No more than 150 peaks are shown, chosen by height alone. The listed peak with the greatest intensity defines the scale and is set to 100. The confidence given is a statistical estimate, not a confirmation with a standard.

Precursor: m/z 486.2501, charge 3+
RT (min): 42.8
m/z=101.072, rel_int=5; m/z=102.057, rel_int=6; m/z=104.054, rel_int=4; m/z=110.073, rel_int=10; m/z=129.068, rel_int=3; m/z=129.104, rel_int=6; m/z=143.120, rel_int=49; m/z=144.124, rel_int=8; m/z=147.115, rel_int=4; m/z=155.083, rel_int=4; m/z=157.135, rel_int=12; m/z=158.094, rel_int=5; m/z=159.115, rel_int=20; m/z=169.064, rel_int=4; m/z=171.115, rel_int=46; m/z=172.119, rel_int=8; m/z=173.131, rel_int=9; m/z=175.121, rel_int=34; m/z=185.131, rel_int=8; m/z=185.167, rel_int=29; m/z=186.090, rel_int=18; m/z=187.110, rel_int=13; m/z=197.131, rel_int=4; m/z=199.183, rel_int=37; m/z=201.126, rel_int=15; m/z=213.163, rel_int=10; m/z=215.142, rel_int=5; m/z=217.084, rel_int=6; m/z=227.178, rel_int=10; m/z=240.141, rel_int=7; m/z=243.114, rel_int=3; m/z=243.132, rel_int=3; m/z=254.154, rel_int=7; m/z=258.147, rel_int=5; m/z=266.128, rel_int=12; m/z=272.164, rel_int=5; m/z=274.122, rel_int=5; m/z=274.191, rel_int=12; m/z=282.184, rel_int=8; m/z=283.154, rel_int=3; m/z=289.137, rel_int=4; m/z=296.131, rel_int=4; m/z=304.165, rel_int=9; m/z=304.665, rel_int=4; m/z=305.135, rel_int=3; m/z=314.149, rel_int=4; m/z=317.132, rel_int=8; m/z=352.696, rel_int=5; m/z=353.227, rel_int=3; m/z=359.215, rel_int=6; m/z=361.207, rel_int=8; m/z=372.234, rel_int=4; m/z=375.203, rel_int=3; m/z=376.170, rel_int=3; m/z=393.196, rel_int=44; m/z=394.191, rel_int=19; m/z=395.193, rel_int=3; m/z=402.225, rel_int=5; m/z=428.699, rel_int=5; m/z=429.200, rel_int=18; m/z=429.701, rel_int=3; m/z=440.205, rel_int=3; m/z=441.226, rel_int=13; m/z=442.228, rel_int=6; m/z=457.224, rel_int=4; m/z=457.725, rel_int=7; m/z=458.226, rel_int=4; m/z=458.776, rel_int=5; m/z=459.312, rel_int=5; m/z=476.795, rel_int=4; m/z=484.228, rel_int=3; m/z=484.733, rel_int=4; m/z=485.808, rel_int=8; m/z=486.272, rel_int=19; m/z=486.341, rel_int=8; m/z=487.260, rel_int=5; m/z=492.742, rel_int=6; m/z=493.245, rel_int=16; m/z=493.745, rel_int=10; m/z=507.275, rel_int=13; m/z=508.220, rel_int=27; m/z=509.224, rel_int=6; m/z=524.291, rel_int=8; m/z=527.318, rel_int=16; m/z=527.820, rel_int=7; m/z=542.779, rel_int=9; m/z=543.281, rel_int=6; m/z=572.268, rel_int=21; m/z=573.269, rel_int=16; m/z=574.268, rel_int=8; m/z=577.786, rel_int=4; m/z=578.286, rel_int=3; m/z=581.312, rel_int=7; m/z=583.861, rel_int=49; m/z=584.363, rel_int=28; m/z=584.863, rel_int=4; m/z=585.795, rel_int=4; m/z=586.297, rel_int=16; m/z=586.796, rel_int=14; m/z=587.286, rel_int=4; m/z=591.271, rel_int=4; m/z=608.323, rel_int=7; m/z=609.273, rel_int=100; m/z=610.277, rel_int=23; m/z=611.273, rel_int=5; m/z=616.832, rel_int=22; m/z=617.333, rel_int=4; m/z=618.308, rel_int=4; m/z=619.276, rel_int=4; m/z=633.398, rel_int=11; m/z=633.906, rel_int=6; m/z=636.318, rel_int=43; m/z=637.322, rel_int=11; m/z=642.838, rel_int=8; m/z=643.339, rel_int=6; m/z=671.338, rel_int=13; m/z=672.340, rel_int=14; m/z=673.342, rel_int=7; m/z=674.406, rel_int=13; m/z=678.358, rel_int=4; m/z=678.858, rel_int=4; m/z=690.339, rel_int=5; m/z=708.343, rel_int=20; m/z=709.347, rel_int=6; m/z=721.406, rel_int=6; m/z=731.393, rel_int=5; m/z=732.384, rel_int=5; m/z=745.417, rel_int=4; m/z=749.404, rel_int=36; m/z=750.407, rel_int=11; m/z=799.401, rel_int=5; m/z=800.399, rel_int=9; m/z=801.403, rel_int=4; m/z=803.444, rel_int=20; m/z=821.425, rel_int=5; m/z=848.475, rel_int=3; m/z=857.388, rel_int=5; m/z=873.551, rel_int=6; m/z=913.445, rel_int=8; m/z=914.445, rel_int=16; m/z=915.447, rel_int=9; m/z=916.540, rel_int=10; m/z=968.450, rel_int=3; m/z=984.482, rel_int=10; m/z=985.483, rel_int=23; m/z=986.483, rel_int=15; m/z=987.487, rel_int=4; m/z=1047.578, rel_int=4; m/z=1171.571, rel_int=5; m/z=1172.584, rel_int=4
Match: GAHQLELVTDSMR
Posterior probability: 99%
PTMs: none
Formula: C60H101N19O21S
Precursor error: +9.9 ppm
Share of listed intensity explained: 30%
Backbone bonds with an ion: 10 of 12
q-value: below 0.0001
Measured neutral mass: 1455.728 Da
What each peak is: y1 175.121; y3 393.196; y4 508.220; y5 609.273; y6 708.343; y7 821.425; b2 129.068; b3 266.128; b4 394.191; b5 507.275; b6 636.318; b7 749.404; b7²⁺ 375.203; b8 848.475; y1-NH3 158.094; y2-NH3 289.137; y6-H2O 690.339; b6-H2O 618.308; b7-H2O 731.393; b7-NH3 732.384; a2 101.072; a6 608.323; a7 721.406; imm(E) 102.057; imm(M) 104.054; imm(H) 110.073; b4 iso1 395.193; y4 iso1 509.224; y5 iso1 610.277; b6 iso1 637.322; y6 iso1 709.347; b7 iso1 750.407
Looks chimeric with: VALSVANQVMHER, charge 3, m/z 485.26; its peaks: b2 171.115; y2 304.165; y3 441.226; y4 572.268; y5 671.338; y6 799.401; y7 913.445; y8 984.482

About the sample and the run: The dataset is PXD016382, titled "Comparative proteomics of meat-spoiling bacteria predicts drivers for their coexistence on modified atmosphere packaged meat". Sample conditions: material: bacterial cells; medium: meat simulation medium; time: exponential growth phase. The peptides result from digestion with trypsin. Fragmentation was carried out by HCD, with Q Exactive HF-X as the instrument.